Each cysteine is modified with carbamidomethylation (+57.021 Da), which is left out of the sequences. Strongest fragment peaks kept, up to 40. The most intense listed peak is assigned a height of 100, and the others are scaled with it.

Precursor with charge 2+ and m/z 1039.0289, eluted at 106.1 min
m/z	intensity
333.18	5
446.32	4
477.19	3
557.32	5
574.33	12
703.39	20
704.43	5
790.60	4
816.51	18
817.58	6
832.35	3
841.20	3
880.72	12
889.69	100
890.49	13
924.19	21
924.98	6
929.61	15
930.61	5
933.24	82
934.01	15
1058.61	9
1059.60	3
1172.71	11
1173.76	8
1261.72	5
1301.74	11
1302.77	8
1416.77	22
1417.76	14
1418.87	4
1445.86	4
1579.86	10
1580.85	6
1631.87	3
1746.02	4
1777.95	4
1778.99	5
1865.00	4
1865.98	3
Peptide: LVSPTYDENELLEQLWK - 99%
Mods: none; Chemical formula: C95H145N21O31; Monoisotopic mass: 2076.0415 Da; Precursor error: +0.8 ppm; Share of listed intensity explained: 90%; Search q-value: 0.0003; Taxon: Mesomycoplasma hyopneumoniae; Observed mass: 2076.043 Da
Labelled peaks: y2 (333.18), y3 (446.32), y4-NH3 (557.32), y4 (574.33), y5 (703.39), y5 isotope (704.43), y12(2+) (790.60), y6 (816.51), y6 isotope (817.58), y13(2+) (841.20), y14-H2O(2+) (880.72), y14(2+) (889.69), y15-H2O(2+) (924.19), y7 (929.61), y7 isotope (930.61), y15(2+) (933.24), y8 (1058.61), y8 isotope (1059.60), y9 (1172.71), y9 isotope (1173.76), b11 (1261.72), y10 (1301.74), y10 isotope (1302.77), y11 (1416.77), y11 isotope (1417.76), y12 (1579.86), y12 isotope (1580.85), b14 (1631.87), y14 (1777.95), y14 isotope (1778.99), y15 (1865.00), y15 isotope (1865.98)

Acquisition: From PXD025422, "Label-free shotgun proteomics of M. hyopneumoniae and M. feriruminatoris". The study covers Mesomycoplasma hyopneumoniae 232 and Mycoplasma feriruminatoris. Whole-proteome label-free shotgun comparison of a slow-growing mycoplasma (M. hyopneumoniae) and a fast-growing one (M. feriruminatoris) to study proteome features linked to growth rate. Cells of each species were grown in their own medium, lysed with urea or SDS buffer, with two biological replicates per condition and species. Experimental condition: strain: 232; material: cells; medium: Hayflick medium without glucose with 0.5% sodium pyruvate; time: 48 h growth. Digested with trypsin. Precursors were fragmented using CID; instrument: LTQ Orbitrap Velos. Fragment m/z values are accurate only to about 0.5.